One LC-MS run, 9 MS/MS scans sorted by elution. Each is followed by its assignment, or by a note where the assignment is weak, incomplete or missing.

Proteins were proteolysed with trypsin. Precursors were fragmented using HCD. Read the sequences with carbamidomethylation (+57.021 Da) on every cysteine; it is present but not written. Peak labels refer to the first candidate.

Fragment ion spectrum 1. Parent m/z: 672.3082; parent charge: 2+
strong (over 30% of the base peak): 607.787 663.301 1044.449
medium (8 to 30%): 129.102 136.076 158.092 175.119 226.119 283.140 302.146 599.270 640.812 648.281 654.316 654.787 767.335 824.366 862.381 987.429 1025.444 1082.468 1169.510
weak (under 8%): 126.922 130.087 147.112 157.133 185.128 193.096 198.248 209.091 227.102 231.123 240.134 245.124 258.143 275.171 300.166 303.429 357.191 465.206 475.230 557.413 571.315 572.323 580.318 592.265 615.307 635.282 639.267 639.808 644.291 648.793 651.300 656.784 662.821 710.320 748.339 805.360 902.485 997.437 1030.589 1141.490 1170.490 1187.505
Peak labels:
136.076 immonium Y
158.092 y1-NH3+
175.119 y1+
245.124 y2-NH3+
283.140 b2-NH3+
300.166 b2+
302.146 y3-NH3+
357.191 b3+
465.206 y4-NH3+
592.265 y13-NH3++
663.301 parent-H2O++
710.320 y8+
748.339 b8+
805.360 b9+
824.366 y10+
862.381 b10+
987.429 y11+
1025.444 b11+
1044.449 y12+
1082.468 b12+
Peptide call: E(+14.02)RGYGGGGGGYGSR
Reliability: low, 50%
Other contenders: ER(+14.02)GYGGGGGGYGSR (very low, 35%)
Measured neutral mass: 1342.602 Da

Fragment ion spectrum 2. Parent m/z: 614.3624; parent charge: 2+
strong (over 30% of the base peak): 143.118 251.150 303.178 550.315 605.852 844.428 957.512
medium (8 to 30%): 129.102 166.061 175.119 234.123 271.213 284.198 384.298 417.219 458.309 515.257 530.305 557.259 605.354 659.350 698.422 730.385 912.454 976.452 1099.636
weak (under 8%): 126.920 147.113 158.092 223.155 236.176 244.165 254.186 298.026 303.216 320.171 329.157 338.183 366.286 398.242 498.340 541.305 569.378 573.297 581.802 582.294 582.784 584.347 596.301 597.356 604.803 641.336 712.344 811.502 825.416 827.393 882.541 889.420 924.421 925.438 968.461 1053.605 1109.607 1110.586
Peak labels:
158.092 y1-NH3+
175.119 y1+
254.186 b2-NH3+
271.213 b2+
329.157 y3-NH3+
366.286 b3-H2O+
384.298 b3+
417.219 y4+
498.340 b4+
530.305 y5+
541.305 y10-H2O++
550.315 y10++
569.378 b5+
605.354 parent-H2O++
605.852 parent-NH3++
641.336 y6-H2O+
659.350 y6+
698.422 b6+
730.385 y7+
811.502 b7+
827.393 y8-NH3+
844.428 y8+
882.541 b8+
957.512 y9+
1053.605 b10+
Peptide call: KK(+14.02)LNAELANGR
Reliability: low, 45%
Other contenders: KK(+14.02)LNAEIANGR (low, 45%)
Measured neutral mass: 1226.710 Da

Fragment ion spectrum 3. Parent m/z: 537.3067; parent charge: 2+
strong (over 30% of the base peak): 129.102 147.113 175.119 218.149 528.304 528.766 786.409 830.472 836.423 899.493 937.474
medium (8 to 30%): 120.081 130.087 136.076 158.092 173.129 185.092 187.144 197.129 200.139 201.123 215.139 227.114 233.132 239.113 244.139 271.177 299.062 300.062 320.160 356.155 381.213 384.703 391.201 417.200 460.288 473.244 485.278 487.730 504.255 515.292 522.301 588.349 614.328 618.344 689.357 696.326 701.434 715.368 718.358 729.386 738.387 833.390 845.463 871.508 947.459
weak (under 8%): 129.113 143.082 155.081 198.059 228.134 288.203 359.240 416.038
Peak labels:
129.113 immonium R
158.092 y1-NH3+
175.119 y1+
227.114 b2-NH3+
244.139 b2+
271.177 y2-NH3+
288.203 y2+
356.155 b3-NH3+
359.240 y3+
384.703 b7-H2O++
460.288 y4+
485.278 y8-NH3++
528.304 parent-H2O++
588.349 y5+
614.328 b5+
701.434 y6+
715.368 b6+
786.409 b7+
830.472 y7+
899.493 b8+
Peptide call: SREIQTAIR
Reliability: very high, 99%
Other contenders: n/a
Monoisotopic mass: 1072.5989 Da
Mass error: -0.1 ppm
Cleavages seen: 7 of 8
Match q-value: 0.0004
Measured neutral mass: 1072.599 Da

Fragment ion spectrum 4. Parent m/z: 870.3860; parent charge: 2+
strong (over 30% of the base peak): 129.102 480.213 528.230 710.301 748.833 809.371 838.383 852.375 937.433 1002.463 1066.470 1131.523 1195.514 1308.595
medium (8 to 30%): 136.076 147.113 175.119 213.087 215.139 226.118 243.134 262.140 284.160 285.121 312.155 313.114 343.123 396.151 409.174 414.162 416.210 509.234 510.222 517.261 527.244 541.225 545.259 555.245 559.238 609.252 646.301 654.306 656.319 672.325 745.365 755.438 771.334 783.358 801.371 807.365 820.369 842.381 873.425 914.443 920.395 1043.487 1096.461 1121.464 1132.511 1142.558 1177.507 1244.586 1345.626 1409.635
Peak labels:
129.102 y1-H2O+
147.113 y1+
215.139 internal-TL
243.134 internal-LE
262.140 y2+
313.114 b4-H2O+
409.174 y3+
414.162 b5-H2O+
480.213 y4+
517.261 a6+
527.244 b6-H2O+
528.230 b6-NH3+
545.259 b6+
609.252 y5+
646.301 y6-CH4SO+
710.301 y6+
748.833 y13++
809.371 y7+
838.383 parent-CH4SO++
873.425 y8-CH4SO+
920.395 y8-NH3+
937.433 y8+
1066.470 y9+
1131.523 b11+
1177.507 y10-H2O+
1195.514 y10+
1308.595 y11+
1409.635 y12+
Peptide call: AN(+0.98)GSTLEEQVTEAM(+15.99)DK
Reliability: very high, 98%
Other contenders: n/a
Monoisotopic mass: 1738.7567 Da
Mass error: +0.4 ppm
Cleavages seen: 13 of 15
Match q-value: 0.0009
Measured neutral mass: 1738.757 Da

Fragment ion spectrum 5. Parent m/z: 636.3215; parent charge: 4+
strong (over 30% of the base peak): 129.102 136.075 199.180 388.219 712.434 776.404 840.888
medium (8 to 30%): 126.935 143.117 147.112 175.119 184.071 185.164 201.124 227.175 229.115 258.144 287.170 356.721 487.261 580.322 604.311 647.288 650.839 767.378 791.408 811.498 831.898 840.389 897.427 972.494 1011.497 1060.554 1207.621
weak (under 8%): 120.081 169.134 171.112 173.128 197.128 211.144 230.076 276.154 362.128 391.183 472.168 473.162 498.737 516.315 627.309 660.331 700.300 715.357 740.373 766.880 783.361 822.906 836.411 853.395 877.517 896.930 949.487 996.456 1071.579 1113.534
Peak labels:
129.102 y1-H2O+
147.112 y1+
184.071 b3-H2O+
258.144 internal-SGL
356.721 y7++
388.219 y4+
498.737 b10-H2O++
516.315 y5+
650.839 y13++
712.434 y7+
715.357 y14++
811.498 y8+
996.456 b10-H2O+
1113.534 b11+
Peptide call: GSGLANRCPTVESN(+0.98)GTEVPVKPGSK
Reliability: high, 85%
Other contenders: n/a
Monoisotopic mass: 2541.2493 Da
Mass error: +3.0 ppm
Cleavages seen: 7 of 24
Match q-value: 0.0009
Measured neutral mass: 2541.257 Da

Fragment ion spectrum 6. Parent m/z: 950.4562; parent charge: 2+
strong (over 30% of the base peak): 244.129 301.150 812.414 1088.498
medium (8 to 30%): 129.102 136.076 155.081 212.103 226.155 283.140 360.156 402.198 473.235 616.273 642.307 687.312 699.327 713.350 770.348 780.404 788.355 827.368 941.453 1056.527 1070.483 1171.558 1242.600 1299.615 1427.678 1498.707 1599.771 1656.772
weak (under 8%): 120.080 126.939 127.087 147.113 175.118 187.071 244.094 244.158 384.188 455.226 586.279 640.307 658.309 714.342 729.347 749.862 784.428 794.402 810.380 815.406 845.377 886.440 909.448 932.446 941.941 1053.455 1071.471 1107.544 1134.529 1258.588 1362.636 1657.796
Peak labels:
120.080 immonium F
127.087 internal-GP-CO
155.081 internal-GP
187.071 internal-DA
212.103 internal-GPG
226.155 internal-PK
244.094 internal-DAG
244.129 y3+
283.140 y4-H2O+
301.150 y4+
360.156 internal-PFD
384.188 y5-H2O+
402.198 y5+
455.226 y6-H2O+
473.235 y6+
586.279 b11++
616.273 internal-PFDAGQ
640.307 y8-H2O+
642.307 internal-PKDSDV
658.309 y8+
713.350 b7+
714.342 b14++
729.347 y9+
749.862 b15++
794.402 b8-H2O+
812.414 b8+
941.453 parent-H2O++
941.941 parent-NH3++
1056.527 b10+
1070.483 y12-H2O+
1071.471 y12-NH3+
1088.498 y12+
1171.558 b11+
1242.600 b12+
1299.615 b13+
1427.678 b14+
1498.707 b15+
1599.771 b16+
1656.772 b17+
Peptide call: LGPKDSDVPFDAGQATGPGA
Reliability: very high, 99%
Other contenders: n/a
Monoisotopic mass: 1898.9010 Da
Mass error: -1.7 ppm
Cleavages seen: 10 of 19
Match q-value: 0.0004
Measured neutral mass: 1898.898 Da

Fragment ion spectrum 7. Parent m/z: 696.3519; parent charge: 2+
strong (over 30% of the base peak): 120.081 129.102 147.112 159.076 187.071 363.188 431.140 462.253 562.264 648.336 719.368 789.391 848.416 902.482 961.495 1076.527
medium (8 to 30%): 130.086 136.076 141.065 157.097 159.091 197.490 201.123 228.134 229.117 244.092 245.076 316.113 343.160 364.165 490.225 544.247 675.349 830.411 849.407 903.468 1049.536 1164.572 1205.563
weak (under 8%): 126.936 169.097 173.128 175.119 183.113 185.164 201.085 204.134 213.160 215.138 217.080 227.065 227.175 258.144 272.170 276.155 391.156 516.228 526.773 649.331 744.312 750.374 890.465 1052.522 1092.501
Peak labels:
120.081 immonium F
129.102 a2+
130.086 y1-NH3+
147.112 y1+
157.097 b2+
204.134 y2+
228.134 b3+
244.092 internal-GAD
343.160 b4+
364.165 y3+
490.225 b5+
562.264 y5+
675.349 y6+
789.391 y7+
902.482 y8+
1049.536 y9+
1164.572 y10+
Peptide call: VGADFINLPTCGK
Reliability: moderate, 75%
Other contenders: n/a
Measured neutral mass: 1390.689 Da

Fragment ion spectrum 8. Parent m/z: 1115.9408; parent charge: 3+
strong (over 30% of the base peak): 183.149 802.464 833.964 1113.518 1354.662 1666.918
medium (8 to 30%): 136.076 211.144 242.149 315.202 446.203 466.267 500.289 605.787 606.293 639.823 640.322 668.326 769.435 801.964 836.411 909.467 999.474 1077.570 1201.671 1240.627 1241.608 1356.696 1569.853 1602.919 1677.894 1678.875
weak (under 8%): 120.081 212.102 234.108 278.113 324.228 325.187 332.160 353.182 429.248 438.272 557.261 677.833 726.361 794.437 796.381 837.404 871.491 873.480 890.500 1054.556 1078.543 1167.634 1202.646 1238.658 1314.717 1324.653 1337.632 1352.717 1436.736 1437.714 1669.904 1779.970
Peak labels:
136.076 immonium Y
183.149 internal-LP-CO
211.144 internal-LP
212.102 internal-NP
242.149 b2+
278.113 internal-YN
315.202 y3+
324.228 internal-PIL
325.187 internal-NPI
332.160 internal-PAY
353.182 internal-PPSA
429.248 y4+
438.272 internal-NPIL
446.203 internal-PAYN
466.267 internal-PPSAI
500.289 y5+
796.381 b8+
801.964 y16-CH4SO++
802.464 y16-CH4SO++ isotope
833.964 y16++
873.480 y8+
890.500 y17++
909.467 b9+
1077.570 b11+
1201.671 y11+
1240.627 b12+
1337.632 b13-NH3+
1354.662 b13+
1569.853 y15+
1602.919 y16-CH4SO+
1666.918 y16+
1677.894 b16+
1779.970 y17+
Peptide call: LQPPSGSELPAYNPILPPSAITQVM(+15.99)LIANPAK selected as M+2
Reliability: high, 90%
Other contenders: n/a
Monoisotopic mass: 3342.7898 Da
Cleavages seen: 14 of 31
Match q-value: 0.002
Measured neutral mass: 3344.801 Da (M+2 peak)

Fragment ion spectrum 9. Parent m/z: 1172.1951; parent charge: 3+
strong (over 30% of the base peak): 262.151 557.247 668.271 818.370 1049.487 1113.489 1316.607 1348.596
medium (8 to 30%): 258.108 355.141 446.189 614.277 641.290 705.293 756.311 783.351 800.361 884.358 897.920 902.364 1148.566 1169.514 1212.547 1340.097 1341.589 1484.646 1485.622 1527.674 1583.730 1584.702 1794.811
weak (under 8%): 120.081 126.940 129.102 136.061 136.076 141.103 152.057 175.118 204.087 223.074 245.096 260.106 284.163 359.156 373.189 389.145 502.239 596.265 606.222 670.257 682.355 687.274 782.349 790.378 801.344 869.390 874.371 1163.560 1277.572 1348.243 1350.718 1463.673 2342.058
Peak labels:
120.081 immonium F
136.076 immonium Y
175.118 y1+
245.096 internal-PM(+15.99)
258.108 internal-QE
260.106 internal-CV
262.151 y2+
355.141 internal-PPC
359.156 internal-TQE
373.189 internal-CVI
389.145 internal-ECV
446.189 b4+
557.247 y9++
606.222 b5+
641.290 y5+
668.271 internal-PPCPTD
682.355 internal-PGLWEV
687.274 b6-H2O+
705.293 b6+
756.311 y6+
790.378 a7+
800.361 b7-H2O+
801.344 b7-NH3+
818.370 b7+
869.390 y7+
897.920 y15++
1049.487 y9-CH4SO+
1113.489 y9+
1212.547 y10+
1316.607 y23-CH4SO++
1340.097 y23-NH3++
1341.589 y11+
1348.596 y23++
1463.673 y12-CH4SO+
1485.622 b13+
1527.674 y12+
1794.811 y15+
2342.058 y20+
Peptide call: STQECVIPPCPTDSFPGLWEVPM(+15.99)IDYTDSR selected as M+1
Reliability: very high, 98%
Other contenders: n/a
Monoisotopic mass: 3512.5574 Da
Cleavages seen: 16 of 29
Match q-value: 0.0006
Measured neutral mass: 3513.563 Da (M+1 peak)